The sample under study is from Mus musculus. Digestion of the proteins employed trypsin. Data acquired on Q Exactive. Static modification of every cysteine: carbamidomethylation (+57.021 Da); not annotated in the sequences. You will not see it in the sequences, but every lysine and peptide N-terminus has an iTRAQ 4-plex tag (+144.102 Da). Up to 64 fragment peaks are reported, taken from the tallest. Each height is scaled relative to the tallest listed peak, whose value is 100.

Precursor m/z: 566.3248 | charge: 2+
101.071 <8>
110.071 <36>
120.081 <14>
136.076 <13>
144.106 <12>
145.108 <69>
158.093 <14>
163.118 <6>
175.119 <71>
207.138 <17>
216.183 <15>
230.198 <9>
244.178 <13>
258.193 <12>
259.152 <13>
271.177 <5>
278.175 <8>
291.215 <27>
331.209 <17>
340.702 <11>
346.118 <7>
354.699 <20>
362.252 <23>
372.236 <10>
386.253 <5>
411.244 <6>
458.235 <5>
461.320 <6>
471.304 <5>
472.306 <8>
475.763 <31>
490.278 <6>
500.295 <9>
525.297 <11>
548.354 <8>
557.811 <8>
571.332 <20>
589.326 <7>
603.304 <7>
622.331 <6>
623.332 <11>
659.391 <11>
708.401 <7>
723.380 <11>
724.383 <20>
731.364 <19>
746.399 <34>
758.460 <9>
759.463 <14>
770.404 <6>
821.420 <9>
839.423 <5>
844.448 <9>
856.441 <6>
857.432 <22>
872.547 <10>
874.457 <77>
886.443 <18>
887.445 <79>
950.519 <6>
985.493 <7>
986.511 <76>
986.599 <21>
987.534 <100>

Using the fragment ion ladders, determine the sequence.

Neutral precursor mass: 1130.635 Da, from m/z 566.3248 at charge 2+.

y ions read from the C-terminal end; the starting point is water plus a proton (19.018):
y1 175.119: +156.101 = R
y(n) 746.399: +571.280 = an unread stretch
y(n) 874.457: +128.058 = Q
MH+ minus the last y ion: 257.19 = L/I with the terminal +144.10

In the b series, reading runs from the N-terminus and begins at a proton (1.007):
b1 258.193: +257.186 = L/I with the terminal +144.10
b2 386.253: +128.060 = Q
b4 603.304: +217.051 = possibly C(+57.02) + G
b5 731.364: +128.060 = Q
b6 844.448: +113.084 = L/I
The last b ion falls 269.18 short of MH+ minus water, which corresponds to possibly L/I + R

Given the precursor mass, the b ion at 844.448 and the y ion at 175.119 break bonds that are 113.08 apart: L/I

So far the sequence reads LQ(217.051 Da)QLLR, with masses in place of the unread parts. Read L as L or I.

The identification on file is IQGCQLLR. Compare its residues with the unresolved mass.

The gap of 217.051 is GC[Carbamidomethyl], calculated 217.052.
Total: 1130.635 Da calculated, 1130.635 Da from the precursor.

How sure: 0.99
Interpreted peaks: y7 (874.457); y1 (175.119); tag ion (145.108); y6 (746.399); y7-NH3 (857.432); b5 (731.364); y1-NH3 (158.093); b1 (258.193); b6 (844.448); a1 (230.198); p-NH3^2 (557.811); Q immonium (101.071); b4 (603.304); int. QGC (346.118); b2 (386.253); y2-NH3 (271.177)